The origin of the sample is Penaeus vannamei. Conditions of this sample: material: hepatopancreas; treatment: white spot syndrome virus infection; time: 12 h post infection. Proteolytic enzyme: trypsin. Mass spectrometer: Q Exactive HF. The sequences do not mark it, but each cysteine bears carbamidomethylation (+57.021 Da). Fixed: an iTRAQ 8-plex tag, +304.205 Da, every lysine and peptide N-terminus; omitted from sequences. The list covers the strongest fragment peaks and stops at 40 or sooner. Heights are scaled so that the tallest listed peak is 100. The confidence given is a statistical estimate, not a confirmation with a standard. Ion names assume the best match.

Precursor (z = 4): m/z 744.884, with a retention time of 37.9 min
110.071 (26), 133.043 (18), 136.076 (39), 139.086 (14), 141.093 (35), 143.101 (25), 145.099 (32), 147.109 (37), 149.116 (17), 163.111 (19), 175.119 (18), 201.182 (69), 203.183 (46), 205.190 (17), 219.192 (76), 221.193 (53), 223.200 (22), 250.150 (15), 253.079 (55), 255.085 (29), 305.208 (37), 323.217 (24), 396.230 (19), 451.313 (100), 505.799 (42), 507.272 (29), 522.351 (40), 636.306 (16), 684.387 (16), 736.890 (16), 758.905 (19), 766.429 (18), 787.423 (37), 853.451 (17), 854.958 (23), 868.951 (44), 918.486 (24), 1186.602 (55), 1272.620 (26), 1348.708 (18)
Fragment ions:
451.313 y1 +K
522.351 y2 +A
766.429 y4 +DE
853.451 y5 +S
505.799 b4^2+
758.905 b8^2+
787.423 b9^2+ +G
868.951 b10^2+ +Y
918.486 b11^2+ +V
133.043 Imm-C(cam)
136.076 Imm-Y
305.208 whole tag
Putative IDs:
  SGEKPFFDGYVCQSDEAK (99%)
Modified residues: only the fixed ones | Formula: C111[13C]21H202N31[15N]3O41S | Monoisotopic mass: 2975.5103 Da | Matched intensity: 34% | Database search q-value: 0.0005 | Neutral mass: 2975.507 Da | Cleavage: one end was not made by the enzyme | Order taken from the database: S1-K4, P5-D8, C12-Q13, D15-E16